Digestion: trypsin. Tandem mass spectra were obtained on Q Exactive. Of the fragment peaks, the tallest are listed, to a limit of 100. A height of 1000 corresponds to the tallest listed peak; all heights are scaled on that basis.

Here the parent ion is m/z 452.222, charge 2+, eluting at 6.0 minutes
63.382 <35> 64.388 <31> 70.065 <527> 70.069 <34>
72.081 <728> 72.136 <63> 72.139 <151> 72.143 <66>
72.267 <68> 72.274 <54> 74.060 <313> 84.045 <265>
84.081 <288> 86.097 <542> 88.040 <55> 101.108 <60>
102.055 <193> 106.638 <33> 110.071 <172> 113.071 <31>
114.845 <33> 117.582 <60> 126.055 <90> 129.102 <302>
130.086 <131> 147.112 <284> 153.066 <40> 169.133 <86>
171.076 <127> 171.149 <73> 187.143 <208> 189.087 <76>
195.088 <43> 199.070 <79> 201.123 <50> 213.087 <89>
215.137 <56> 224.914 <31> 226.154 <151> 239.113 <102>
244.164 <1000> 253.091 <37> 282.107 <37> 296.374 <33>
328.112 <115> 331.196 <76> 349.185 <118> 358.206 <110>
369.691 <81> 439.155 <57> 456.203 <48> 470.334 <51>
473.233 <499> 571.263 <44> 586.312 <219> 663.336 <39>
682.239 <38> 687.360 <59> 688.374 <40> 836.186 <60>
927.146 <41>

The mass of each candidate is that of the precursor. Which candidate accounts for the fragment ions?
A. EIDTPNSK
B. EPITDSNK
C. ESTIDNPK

Candidate C, ESTIDNPK.

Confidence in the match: confident
Assigned peaks: 244.164 [y(2)]; 86.097 [imm. L/I]; 70.065 [imm. P]; 473.233 [y(4)]; 74.060 [imm. T]; 129.102 [y(1)-H2O]; 84.081 [imm. K-NH3]; 147.112 [y(1)]; 84.045 [imm. E-H2O]; 586.312 [y(5)]; 187.143 [internal TI-CO]; 102.055 [a(1)]; 226.154 [y(2)-H2O]; 130.086 [y(1)-NH3]; 358.206 [y(3)]; 199.070 [b(2)-H2O]; 189.087 [a(2)]; 101.108 [imm. K]; 687.360 [y(6)]; 215.137 [internal TI]; 88.040 [imm. D]; 456.203 [y(4)-NH3]